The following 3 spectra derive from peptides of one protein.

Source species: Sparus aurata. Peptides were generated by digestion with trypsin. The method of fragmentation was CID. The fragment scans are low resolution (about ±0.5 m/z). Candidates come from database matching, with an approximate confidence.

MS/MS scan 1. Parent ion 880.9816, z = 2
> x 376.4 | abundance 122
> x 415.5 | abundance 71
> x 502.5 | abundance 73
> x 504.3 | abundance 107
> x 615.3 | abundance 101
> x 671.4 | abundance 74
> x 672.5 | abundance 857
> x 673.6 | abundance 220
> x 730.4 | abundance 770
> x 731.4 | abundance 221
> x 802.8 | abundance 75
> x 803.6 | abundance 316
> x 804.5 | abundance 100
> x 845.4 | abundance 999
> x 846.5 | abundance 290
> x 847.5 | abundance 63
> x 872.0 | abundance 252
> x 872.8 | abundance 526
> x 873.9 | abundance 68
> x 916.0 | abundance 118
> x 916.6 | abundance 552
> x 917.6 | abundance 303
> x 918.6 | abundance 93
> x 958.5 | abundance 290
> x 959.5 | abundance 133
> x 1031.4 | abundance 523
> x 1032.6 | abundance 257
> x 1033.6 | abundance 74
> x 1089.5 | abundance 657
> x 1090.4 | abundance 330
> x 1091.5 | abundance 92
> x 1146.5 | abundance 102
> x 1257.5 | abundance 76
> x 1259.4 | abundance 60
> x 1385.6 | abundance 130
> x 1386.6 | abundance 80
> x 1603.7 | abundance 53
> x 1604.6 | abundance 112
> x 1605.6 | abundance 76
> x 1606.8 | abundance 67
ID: (tmt)-GQSIDDIMPAQK(tmt) (prob. 99%)
Annotated peaks: y1 376.4; b2 415.5; b3 502.5; y2 504.3; b4 615.3; y4 672.5; y4 isotope 673.6; b5 730.4; b5 isotope 731.4; y5 803.6; y5 isotope 804.5; b6 845.4; b6 isotope 846.5; parent-H2O²⁺ 872.0; parent-NH3²⁺ 872.8; y6 916.6; y6 isotope 917.6; b7 958.5; b7 isotope 959.5; y7 1031.4; y7 isotope 1032.6; b8 1089.5; b8 isotope 1090.4; y8 1146.5; b10 1257.5; y9 1259.4; b11 1385.6; b11 isotope 1386.6

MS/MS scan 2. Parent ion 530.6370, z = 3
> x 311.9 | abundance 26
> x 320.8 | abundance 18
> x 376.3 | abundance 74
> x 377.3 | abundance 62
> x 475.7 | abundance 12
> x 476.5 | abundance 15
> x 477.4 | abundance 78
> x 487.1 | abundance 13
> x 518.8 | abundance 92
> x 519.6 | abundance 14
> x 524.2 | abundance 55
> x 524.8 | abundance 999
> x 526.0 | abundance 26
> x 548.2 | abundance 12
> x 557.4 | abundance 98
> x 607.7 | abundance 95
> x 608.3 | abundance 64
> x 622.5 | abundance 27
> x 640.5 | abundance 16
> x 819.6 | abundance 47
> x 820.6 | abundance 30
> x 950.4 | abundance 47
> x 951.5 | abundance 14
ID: (tmt)-FLTLDMYTK(tmt) (prob. 98%)
Annotated peaks: y1 376.3; y2 477.4; parent-H2O³⁺ 524.8; b7²⁺ 557.4; y8²⁺ or b8²⁺ 607.7; y3-H2O 622.5; b5 819.6; b5 isotope 820.6

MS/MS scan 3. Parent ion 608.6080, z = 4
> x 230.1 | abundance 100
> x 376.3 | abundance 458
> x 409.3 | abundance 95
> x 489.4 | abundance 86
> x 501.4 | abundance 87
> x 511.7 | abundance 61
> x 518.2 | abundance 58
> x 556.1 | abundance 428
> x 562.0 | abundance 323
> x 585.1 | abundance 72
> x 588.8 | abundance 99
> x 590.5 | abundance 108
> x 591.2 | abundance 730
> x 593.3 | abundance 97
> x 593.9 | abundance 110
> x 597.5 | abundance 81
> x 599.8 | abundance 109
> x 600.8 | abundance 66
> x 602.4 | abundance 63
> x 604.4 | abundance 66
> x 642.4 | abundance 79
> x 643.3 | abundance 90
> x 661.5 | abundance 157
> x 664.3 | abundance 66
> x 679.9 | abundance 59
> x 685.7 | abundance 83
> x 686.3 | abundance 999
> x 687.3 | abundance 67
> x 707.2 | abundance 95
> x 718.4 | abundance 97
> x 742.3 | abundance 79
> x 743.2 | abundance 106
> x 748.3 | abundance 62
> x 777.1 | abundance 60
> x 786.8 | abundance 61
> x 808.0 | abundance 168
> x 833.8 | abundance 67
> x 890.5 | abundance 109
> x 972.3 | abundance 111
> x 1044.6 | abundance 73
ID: (tmt)-RAVETLSIEALASLSGDLK(tmt) (prob. 99%)
Annotated peaks: y1 376.3; y2 489.4; b3 556.1; y10²⁺ 602.4; y4-H2O 643.3; y4 661.5; b4 685.7; b11²⁺ 707.2; y5 748.3; b13-H2O²⁺ 777.1; b14-H2O²⁺ 833.8; b17²⁺ 972.3

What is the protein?
creatine kinase (CKB, A0A671XBF3).

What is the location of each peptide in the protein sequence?
FLTLDMYTK (39-47), RAVETLSIEALASLSGDLK (158-176), GQSIDDIMPAQK (376-387).

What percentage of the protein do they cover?
Together they cover 40 out of 387 residues (10%).